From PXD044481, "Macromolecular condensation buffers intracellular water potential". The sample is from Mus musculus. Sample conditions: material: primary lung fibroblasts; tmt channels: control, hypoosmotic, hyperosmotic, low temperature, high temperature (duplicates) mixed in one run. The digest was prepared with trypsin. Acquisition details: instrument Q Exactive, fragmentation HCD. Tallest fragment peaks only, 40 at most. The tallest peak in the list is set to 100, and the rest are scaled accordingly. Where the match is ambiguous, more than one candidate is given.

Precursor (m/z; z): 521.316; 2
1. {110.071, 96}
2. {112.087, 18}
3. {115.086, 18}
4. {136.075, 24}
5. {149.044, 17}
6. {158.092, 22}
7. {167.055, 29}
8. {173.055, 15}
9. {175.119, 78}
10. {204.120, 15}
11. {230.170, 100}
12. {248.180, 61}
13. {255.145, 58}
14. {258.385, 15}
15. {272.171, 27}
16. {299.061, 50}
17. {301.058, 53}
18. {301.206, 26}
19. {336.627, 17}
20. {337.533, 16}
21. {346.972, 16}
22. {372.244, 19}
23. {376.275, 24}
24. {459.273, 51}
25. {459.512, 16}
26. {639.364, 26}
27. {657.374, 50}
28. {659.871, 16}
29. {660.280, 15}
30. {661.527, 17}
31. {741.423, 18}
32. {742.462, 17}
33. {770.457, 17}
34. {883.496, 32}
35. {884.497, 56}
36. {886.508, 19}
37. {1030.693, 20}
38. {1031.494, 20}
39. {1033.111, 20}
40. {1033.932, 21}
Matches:
#1 (+229.16)-AASPTLPR (confidence 99%)
Modifications: a TMT 6/10/11-plex tag on the N-terminus
Intensity explained: 42%
Backbone bonds with an ion: 6 of 7
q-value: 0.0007
Species: Mus musculus
Neutral mass: 1040.617 Da
Assigned peaks: y1 (175.119); y2 (272.171); y7 (741.423); b1 (301.206); b2 (372.244); b3 (459.273); b5 (657.374); b6 (770.457); y1-NH3 (158.092); y2-NH3 (255.145); b5-H2O (639.364); a6 (742.462); R-NH3 immonium (112.087); whole tag (230.170)